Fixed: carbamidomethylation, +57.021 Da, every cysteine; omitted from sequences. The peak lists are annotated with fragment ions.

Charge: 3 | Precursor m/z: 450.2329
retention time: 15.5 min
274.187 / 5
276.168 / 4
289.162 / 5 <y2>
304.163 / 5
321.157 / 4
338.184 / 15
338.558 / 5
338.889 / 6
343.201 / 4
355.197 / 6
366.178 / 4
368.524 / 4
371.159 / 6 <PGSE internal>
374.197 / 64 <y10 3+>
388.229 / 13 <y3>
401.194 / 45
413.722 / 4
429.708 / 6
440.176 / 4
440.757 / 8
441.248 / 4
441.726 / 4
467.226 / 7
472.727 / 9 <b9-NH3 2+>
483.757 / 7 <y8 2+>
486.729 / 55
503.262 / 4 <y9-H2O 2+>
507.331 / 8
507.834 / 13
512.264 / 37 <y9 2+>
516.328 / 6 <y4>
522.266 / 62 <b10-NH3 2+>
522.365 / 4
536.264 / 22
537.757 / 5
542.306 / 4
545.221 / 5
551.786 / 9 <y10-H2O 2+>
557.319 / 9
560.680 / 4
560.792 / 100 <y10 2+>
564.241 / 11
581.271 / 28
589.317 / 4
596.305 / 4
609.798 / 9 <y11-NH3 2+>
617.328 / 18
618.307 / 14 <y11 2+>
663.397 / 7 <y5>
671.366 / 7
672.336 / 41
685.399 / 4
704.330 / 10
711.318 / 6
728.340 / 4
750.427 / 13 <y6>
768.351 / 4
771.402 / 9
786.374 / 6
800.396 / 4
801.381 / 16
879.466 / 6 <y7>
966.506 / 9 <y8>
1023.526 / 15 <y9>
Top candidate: IDPGSESFKVNR
Chance of being right: 0.99
Other possibilities: none close
PTMs: none
Chemical formula: C58H93N17O20
Theoretical neutral mass: 1347.6783 Da
From protein: Acetyl-CoA carboxylase carboxyltransferase (accB, Q1DG59)
Neutral mass: 1347.677 Da
Residues the ladder does not order: N11-R12

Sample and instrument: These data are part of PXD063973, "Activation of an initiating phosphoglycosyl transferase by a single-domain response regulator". The biological material was derived from Myxococcus xanthus DK 1622. Recorded for this sample: strain: DK1622 background; material: cells. Protein cleavage by trypsin. The mass spectrometer used was Orbitrap Exploris 480, with HCD as the fragmentation method.